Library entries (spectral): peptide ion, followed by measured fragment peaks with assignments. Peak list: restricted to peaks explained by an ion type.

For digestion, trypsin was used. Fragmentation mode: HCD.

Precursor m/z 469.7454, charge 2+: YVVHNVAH
110.071	100% "Imm-H"
136.076	68% "Imm-Y"
156.077	53% "y1"
186.123	3% "internal NV-CO"
214.119	3% "internal NV"
227.114	12% "y2"
235.144	58% "a2"
237.135	14% "internal VH"
252.109	11% "internal HN"
263.139	20% "b2"
289.146	29% "y5++"
326.182	4% "y3"
336.204	3% "internal VVH"
338.680	14% "y6++"
351.178	22% "internal VHN"
388.215	3% "y7++"
422.216	16% "y4-H2O"
440.226	12% "y4"
450.245	10% "internal VVHN"
499.265	2% "b4"
577.285	17% "y5"
613.309	5% "b5"
676.352	11% "y6"
712.376	5% "b6"
783.416	4% "b7"
ID confidence: 0.99

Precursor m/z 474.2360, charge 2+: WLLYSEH
110.071	44% "Imm-H"
136.076	22% "Imm-Y"
156.077	100% "y1"
159.092	69% "Imm-W"
199.181	19% "internal LL-CO"
227.176	6% "internal LL"
249.160	10% "internal LY-CO"
267.109	17% "y2-H2O"
272.176	55% "a2"
277.155	4% "internal LY"
285.119	12% "y2"
300.171	12% "b2"
346.176	4% "internal LYS-H2O"
354.141	5% "y3-H2O"
364.187	3% "internal LYS"
372.152	34% "y3"
493.229	3% "internal LYSE"
517.205	4% "y4-H2O"
535.215	25% "y4"
630.290	3% "y5-H2O"
648.299	25% "y5"
761.382	12% "y6"
ID confidence: 0.99

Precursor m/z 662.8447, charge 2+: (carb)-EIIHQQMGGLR
102.055	6% "Imm-E"
110.071	53% "Imm-H"
145.061	9% "a1"
158.092	3% "y1-NH3"
173.056	51% "b1"
175.119	11% "y1"
223.156	4% "internal IH-CO"
251.150	10% "internal IH"
258.145	3% "a2"
266.126	8% "internal HQ"
286.140	36% "b2"
345.224	2% "y3"
364.234	2% "internal IIH"
379.210	3% "internal IHQ"
385.219	2% "y4-NH3"
399.223	5% "b3"
402.246	10% "y4"
455.222	3% "y8-NH3++"
463.735	68% "y8++"
520.277	15% "y9++"
525.222	2% "internal HQQM"
533.287	11% "y5"
536.280	6% "b4"
576.819	7% "y10++"
644.318	4% "y6-NH3"
654.331	7% "p-NH3++"
772.377	11% "y7-NH3"
789.404	80% "y7"
792.401	2% "b6"
909.440	8% "y8-NH3"
926.463	100% "y8"
1022.524	2% "y9-NH3"
1039.547	28% "y9"
1152.629	1% "y10"
ID confidence: 0.90